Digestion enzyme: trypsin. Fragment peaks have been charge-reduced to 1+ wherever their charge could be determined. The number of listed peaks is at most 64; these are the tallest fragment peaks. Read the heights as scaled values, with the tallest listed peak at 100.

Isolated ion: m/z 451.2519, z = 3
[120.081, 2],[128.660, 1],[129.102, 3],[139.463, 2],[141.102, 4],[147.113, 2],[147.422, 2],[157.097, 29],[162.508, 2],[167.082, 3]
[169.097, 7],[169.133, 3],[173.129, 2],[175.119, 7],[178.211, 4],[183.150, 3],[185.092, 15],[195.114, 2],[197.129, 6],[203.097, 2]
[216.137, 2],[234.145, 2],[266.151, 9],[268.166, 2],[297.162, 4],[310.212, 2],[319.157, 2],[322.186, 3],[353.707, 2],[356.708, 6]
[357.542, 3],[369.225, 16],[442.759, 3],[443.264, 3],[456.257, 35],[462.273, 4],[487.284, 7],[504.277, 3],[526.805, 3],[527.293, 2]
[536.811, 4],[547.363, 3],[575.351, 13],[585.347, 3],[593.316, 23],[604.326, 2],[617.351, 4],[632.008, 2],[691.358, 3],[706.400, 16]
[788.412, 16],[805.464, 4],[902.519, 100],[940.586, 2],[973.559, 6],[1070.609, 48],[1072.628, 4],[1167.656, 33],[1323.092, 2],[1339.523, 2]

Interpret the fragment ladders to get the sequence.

The precursor appears at m/z 451.2519 with charge 3+; its neutral mass is 1350.734 Da.

Series: y; read from: C-terminus; start: water plus a proton (19.018):
y1 175.119: +156.101 = R
y3 369.225: +194.106 = perhaps P + P
y4 456.257: +87.032 = S
y5 593.316: +137.059 = H
y6 706.400: +113.084 = L/I
y7 805.464: +99.064 = V
y8 902.519: +97.055 = P
y9 973.559: +71.040 = A
y10 1070.609: +97.050 = P
y11 1167.656: +97.047 = P
MH+ minus the last y ion: 184.09 = a gap, perhaps P + S

Result: [184.09 Da]PPAPVLHS[194.106 Da]R, incomplete where a mass is shown. L is written for L/I.

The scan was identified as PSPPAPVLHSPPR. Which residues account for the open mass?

The gap of 184.09 is PS, calculated 184.085.
The gap of 194.106 is PP, calculated 194.106.
Its calculated mass is 1350.741 Da, and the precursor gives 1350.734.

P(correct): 90%
Interpreted peaks: 141.102 internal-PA-CO; 157.097 a2; 167.082 b2-H2O; 169.097 internal-PA; 169.133 internal-PV-CO; 175.119 y1; 185.092 b2; 195.114 internal-PP; 197.129 internal-PV; 266.151 internal-PPA; 268.166 internal-APV; 297.162 y5++; 310.212 internal-PVL; 353.707 y6++; 357.542 y10+++; 369.225 y3; 442.759 y8-H2O++; 443.264 y8-H2O++ isotope; 456.257 y4; 462.273 internal-PPAPV; 487.284 y9++; 526.805 y10-H2O++; 527.293 y10-NH3++; 593.316 y5; 706.400 y6; 805.464 y7; 902.519 y8; 973.559 y9; 1070.609 y10; 1167.656 y11